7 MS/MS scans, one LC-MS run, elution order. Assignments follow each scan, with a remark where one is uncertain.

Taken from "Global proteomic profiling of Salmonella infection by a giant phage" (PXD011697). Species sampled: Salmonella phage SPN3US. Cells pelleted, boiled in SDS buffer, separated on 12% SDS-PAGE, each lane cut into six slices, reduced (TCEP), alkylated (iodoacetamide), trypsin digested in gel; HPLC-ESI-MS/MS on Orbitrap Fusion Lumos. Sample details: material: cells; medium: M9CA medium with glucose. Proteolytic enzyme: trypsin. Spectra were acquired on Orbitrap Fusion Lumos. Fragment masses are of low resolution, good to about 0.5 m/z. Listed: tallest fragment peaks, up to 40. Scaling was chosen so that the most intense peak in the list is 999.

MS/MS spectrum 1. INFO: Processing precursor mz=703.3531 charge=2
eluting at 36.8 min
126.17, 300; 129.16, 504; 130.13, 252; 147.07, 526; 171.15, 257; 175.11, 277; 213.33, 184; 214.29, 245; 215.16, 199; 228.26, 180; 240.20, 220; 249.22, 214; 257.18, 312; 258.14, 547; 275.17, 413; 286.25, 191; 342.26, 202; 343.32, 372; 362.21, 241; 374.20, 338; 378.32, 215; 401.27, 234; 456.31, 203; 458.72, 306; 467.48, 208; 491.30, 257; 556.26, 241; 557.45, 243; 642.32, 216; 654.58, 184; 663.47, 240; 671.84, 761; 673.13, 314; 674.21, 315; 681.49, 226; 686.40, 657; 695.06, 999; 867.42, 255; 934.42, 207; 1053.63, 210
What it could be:
  [Acetyl]-KDDGNTIM[Oxidation]VVQK - 0.85
Calculated mass: 1404.6919 Da
Intensity explained: 31%
Annotated peaks: {"147.07": "y1", "275.17": "y2", "374.20": "y3", "171.15": "b1", "286.25": "b2", "401.27": "b3", "673.13": "b6", "129.16": "y1-H2O", "257.18": "y2-H2O", "456.31": "y4-NH3", "258.14": "a2"}

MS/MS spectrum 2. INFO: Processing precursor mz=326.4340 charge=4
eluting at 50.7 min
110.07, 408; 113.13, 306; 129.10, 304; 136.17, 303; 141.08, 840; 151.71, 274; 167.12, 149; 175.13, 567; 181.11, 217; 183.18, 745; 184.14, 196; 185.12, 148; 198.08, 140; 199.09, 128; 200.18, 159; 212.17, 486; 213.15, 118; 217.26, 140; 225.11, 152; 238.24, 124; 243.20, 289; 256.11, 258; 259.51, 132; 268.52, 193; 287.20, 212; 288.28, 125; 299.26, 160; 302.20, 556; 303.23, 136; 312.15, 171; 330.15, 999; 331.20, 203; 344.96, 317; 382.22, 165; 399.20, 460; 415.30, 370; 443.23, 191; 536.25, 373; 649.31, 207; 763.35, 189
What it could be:
  [Delta:H(2)C(2)]-RFLPNLHSHR - 0.85
Calculated mass: 1301.7105 Da
Intensity explained: 49%
Annotated peaks: {"175.13": "y1", "312.15": "y2", "399.20": "y3", "200.18": "y3²⁺", "536.25": "y4", "649.31": "y5", "217.26": "y5³⁺", "763.35": "y6", "382.22": "y6²⁺", "183.18": "b1", "330.15": "b2", "443.23": "b3", "302.20": "a2", "415.30": "a3", "110.07": "imm(H)"}

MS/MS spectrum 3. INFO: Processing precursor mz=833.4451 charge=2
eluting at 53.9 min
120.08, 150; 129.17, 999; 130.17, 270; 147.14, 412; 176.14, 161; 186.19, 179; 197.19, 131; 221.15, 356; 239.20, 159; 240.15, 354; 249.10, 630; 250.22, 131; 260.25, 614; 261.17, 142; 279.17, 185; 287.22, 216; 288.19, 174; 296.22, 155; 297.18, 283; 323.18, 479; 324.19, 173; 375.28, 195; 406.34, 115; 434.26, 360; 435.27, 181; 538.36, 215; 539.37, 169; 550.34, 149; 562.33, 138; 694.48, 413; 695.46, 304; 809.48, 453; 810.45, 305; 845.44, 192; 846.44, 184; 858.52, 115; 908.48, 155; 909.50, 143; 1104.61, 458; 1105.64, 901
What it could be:
  FTGQKPVVN[Deamidated]GVYDLK - 0.95
Calculated mass: 1664.8774 Da
Intensity explained: 51%
Annotated peaks: {"147.14": "y1", "260.25": "y2", "375.28": "y3", "538.36": "y4", "694.48": "y6", "809.48": "y7", "908.48": "y8", "1104.61": "y10", "249.10": "b2", "434.26": "b4", "562.33": "b5", "129.17": "y1-H2O", "221.15": "a2", "406.34": "a4", "810.45": "y7 13C"}

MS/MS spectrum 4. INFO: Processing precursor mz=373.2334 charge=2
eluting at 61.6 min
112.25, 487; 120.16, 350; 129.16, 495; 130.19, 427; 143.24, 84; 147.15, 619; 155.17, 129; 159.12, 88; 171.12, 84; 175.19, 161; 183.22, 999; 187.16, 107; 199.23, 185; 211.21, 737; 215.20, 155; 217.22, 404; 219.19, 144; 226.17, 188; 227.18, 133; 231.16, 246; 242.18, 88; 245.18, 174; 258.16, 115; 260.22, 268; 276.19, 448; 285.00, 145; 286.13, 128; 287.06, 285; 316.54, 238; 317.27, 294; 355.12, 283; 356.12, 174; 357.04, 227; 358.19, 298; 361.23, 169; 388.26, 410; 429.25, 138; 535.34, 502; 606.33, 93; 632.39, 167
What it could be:
  [Delta:H(2)C(2)]-LAFAGLK - 0.75
  [Delta:H(2)C(2)]-LAFAGIK - 0.10
The I/L forms fit the peaks equally well.
Annotated peaks for the leading candidate: {"147.15": "y1", "260.22": "y2", "317.27": "y3", "388.26": "y4", "535.34": "y5", "606.33": "y6", "211.21": "b2", "358.19": "b3", "429.25": "b4", "129.16": "y1-H2O", "242.18": "y2-H2O", "112.25": "a1", "183.22": "a2", "120.16": "imm(F)"}

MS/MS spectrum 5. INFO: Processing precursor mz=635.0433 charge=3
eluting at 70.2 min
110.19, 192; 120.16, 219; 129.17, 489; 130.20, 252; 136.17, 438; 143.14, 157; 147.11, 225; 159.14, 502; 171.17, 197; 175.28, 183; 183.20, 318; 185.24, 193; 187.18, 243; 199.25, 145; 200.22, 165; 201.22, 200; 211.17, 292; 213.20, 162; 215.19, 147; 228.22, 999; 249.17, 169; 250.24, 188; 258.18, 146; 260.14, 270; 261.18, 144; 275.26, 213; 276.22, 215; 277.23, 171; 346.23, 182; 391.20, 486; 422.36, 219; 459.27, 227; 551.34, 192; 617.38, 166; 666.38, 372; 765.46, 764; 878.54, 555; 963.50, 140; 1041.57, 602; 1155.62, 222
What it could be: no peptide assigned

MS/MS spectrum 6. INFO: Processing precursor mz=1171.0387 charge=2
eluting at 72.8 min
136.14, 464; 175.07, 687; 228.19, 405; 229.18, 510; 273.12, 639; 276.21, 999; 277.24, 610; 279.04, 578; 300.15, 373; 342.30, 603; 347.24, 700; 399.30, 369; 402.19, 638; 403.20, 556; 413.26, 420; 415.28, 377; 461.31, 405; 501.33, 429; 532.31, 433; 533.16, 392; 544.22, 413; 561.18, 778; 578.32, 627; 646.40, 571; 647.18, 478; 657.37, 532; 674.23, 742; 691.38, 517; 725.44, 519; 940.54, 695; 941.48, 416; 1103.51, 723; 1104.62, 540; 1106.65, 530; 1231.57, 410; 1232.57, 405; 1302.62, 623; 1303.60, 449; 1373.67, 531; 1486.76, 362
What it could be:
  YDANNIYLAAQYSQTYNATR with an M+1 precursor - 0.35
  YDANNIYLAAQ[Deamidated]YSQTYNATR - 0.10
  YDANN[Deamidated]IYLAAQYSQTYNATR - 0.05
  YDANNIYLAAQYSQ[Deamidated]TYNATR - 0.05
Annotated peaks for the leading candidate: {"175.07": "y1", "276.21": "y2", "347.24": "y3", "461.31": "y4", "725.44": "y6", "940.54": "y8", "1103.51": "y9", "1231.57": "y10", "1302.62": "y11", "1373.67": "y12", "1486.76": "y13", "279.04": "b2", "578.32": "b5", "691.38": "b6", "561.18": "b5-NH3", "941.48": "y8 13C", "1104.62": "y9 13C", "1303.60": "y11 13C"}

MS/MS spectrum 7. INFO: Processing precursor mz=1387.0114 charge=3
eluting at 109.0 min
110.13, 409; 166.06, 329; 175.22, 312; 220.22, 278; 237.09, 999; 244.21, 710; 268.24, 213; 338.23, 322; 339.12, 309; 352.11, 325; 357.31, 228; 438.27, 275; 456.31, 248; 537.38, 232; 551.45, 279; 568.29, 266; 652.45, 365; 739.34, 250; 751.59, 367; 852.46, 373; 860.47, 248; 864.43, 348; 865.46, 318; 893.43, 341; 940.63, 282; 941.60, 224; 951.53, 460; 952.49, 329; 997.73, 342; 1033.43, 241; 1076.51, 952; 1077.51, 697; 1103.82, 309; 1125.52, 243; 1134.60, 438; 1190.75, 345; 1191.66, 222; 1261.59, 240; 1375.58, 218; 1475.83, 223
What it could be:
  VHDTDGNLVFTHN[Deamidated]LDSDIASDLFGVVNANPDIVTNVYR with an M+1 precursor - 0.50
  VHDTDGNLVFTHNLDSDIASDLFGVVNANPDIVTNVYR with an M+2 precursor - 0.35
Either deamidation, or the instrument picked a heavier isotope.
Annotated peaks for the leading candidate: {"175.22": "y1", "338.23": "y2", "551.45": "y4", "652.45": "y5", "751.59": "y6", "864.43": "y7", "1076.51": "y9", "1190.75": "y10", "1261.59": "y11", "1375.58": "y12", "237.09": "b2", "352.11": "b3", "568.29": "b5", "739.34": "b7", "852.46": "b8", "951.53": "b9", "1033.43": "b19²⁺", "1134.60": "b21²⁺", "220.22": "b2-NH3", "1125.52": "b21-H2O²⁺", "1475.83": "b28-H2O²⁺", "110.13": "imm(H)", "952.49": "b9 13C", "1077.51": "y9 13C", "1191.66": "y10 13C"}